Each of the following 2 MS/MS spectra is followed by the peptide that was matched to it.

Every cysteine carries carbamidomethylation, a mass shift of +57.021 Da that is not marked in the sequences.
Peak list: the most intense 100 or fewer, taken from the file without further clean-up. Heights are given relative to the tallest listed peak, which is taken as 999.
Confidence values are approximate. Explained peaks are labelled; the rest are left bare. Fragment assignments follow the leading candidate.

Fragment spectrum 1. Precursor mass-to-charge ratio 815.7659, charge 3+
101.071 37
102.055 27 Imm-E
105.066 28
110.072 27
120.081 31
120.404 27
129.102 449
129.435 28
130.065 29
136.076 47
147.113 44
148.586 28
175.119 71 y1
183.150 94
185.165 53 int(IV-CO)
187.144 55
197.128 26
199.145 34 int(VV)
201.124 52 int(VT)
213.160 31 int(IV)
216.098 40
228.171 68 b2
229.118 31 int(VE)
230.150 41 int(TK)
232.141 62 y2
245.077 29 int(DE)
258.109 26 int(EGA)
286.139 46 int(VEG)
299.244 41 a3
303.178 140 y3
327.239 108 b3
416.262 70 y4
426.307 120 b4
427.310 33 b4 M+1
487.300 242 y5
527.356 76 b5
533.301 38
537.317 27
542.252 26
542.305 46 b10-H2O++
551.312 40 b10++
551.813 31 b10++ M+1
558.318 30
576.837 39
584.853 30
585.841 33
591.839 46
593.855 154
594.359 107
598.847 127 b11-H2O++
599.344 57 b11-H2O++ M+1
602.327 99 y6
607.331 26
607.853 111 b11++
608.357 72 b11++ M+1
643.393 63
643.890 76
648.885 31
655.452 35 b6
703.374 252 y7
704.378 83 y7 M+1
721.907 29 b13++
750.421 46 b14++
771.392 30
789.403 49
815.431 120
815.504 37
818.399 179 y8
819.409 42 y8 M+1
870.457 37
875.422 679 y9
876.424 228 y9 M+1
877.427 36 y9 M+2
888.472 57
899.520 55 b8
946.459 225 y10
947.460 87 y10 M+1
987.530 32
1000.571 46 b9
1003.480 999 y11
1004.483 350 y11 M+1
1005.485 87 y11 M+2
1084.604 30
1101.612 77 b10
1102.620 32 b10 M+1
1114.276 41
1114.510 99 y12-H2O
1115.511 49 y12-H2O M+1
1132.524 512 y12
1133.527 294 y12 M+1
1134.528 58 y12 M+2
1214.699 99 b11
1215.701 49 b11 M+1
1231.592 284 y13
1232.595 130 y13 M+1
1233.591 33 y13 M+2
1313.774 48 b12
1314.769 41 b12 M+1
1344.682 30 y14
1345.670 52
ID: KVVVTKDETTIVEGAGDTDAIAGR, probability 99%
Mass error: +0.0 ppm; Cleavages seen: 21 of 23; Protein: Chaperonin GroEL 2 (groEL2, P9WPE7); Residues the ladder does not order: K1-V2, D7-E8

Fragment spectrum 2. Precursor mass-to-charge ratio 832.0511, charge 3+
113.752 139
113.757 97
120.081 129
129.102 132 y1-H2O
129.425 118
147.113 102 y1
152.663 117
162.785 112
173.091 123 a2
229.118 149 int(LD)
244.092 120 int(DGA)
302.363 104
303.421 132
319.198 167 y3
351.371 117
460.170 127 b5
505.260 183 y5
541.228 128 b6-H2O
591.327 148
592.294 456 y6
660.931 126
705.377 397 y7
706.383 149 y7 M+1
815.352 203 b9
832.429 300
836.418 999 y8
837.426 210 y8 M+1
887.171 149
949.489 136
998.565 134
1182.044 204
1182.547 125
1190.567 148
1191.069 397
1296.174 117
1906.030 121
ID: AEGSDVANAVLDGADCIMLSGETAK, probability 90%
Mass error: -1.9 ppm; Cleavages seen: 8 of 24; Protein: Pyruvate kinase PKM (PKM, P14618); Residues the ladder does not order: A1-D5, V6-A9, V10-I17, G21-E22, T23-A24

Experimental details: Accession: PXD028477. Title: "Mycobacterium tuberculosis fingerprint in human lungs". Species in the dataset: Homo sapiens and Mycobacterium tuberculosis H37Rv. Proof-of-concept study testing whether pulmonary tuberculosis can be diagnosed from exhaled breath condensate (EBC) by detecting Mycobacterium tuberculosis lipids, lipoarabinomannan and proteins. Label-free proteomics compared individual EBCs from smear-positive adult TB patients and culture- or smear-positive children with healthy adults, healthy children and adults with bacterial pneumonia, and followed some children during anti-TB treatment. Protease used: trypsin. Measured on Q Exactive HF-X.